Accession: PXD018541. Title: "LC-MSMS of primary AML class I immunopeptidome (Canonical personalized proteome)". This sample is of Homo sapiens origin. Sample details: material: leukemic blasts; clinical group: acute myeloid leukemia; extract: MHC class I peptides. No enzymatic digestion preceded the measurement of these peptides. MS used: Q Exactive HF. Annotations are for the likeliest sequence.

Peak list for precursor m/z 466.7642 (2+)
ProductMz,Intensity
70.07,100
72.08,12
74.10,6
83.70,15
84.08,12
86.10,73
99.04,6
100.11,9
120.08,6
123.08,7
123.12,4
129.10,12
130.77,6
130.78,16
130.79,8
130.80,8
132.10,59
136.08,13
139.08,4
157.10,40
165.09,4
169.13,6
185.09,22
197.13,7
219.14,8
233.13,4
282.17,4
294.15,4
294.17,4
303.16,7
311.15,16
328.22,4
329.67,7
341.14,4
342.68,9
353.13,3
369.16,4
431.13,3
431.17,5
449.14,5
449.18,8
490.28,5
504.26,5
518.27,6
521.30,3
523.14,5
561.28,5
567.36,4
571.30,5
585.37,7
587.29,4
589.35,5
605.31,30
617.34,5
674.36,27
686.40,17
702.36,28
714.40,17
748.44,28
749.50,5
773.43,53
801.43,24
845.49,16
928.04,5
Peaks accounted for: y1 +L 132.10, y3 +PV 328.22, y5 +RT 585.37, y6 +Y 748.44, y7 +P 845.49, b2 +SP 185.09, b4 +YR 504.26, b5 +T 605.31, b5^2 303.16, b6 +P 702.36, b7 +V 801.43, y5-H2O 567.36, b5-H2O 587.29, b5-H2O^2 294.15, b6-H2O^2 342.68, a2 157.10, a6 674.36, a7 773.43, internal PV-CO 169.13, internal PV 197.13, internal PYRT 518.27, internal PYRTPV 714.40, imm. P 70.07, imm. V 72.08, imm. L/I 86.10, imm. Y 136.08
Best hit: SPYRTPVL, 0.99
Monoisotopic mass: 931.5127 Da
Explained intensity: 70%
Source protein: Immunoglobulin superfamily member 10 (IGSF10, Q6WRI0)
Residues: 1024-1031
Protein's organism: Homo sapiens
Precursor neutral mass: 931.514 Da
Order taken from the database: none